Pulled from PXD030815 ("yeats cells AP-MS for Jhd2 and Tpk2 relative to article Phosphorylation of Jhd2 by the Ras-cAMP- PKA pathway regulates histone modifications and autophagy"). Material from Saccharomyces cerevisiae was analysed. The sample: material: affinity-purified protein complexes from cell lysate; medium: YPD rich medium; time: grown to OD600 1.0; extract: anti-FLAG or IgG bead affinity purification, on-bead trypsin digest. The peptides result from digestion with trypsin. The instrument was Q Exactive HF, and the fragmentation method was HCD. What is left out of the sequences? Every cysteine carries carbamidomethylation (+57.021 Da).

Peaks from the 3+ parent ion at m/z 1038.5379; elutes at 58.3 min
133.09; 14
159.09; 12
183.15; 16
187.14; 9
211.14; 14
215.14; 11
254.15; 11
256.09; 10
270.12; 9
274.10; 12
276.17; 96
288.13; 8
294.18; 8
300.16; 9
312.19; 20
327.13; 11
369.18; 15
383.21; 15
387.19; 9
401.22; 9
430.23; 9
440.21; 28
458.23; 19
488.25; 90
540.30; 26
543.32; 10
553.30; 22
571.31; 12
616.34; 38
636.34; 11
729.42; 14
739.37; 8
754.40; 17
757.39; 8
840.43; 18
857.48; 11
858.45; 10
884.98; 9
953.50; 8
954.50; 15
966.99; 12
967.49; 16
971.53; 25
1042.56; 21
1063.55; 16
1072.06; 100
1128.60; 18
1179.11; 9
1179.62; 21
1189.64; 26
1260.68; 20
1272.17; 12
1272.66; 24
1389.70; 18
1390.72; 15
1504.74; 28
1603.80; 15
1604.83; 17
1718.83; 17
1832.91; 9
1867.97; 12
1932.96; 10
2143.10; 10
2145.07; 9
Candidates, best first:
1. LADGTLWTIPITLDVDEAFANQIKPDTR - 0.90
Calculated monoisotopic mass: 3112.6081 Da
Bonds covered: 20 of 27
Measured neutral mass: 3112.592 Da
Labelled peaks:
y2	276.17
y4	488.25
y5	616.34
y6	729.42
y7	857.48
y9	1042.56
y10	1189.64
y11	1260.68
y12	1389.70
y13	1504.74
y14	1603.80
y15	1718.83
y17	1932.96
y17++	966.99
y19++	1072.06
y20++	1128.60
y21++	1179.11
y22++	1272.17
b3	300.16
b5	458.23
b6	571.31
b7	757.39
b8	858.45
b9	971.53
b20	2143.10
y8-NH3	954.50
y19-NH3++	1063.55
b5-H2O	440.21
b6-H2O	553.30
b7-H2O	739.37
b8-H2O	840.43
b9-H2O	953.50
a5	430.23
a6	543.32
IP-CO internal	183.15
TL-CO internal	187.14
IP internal	211.14
TL internal	215.14
DGT-H2O internal	256.09
WT-H2O internal	270.12
DGT internal	274.10
WT internal	288.13
TIP-H2O internal	294.18
TIP internal	312.19
TLW-H2O internal	383.21
DGTL internal	387.19
TLW internal	401.22
PITLD internal	540.30
imm. W	159.09
y17++ 13C	967.49
y22++ 13C	1272.66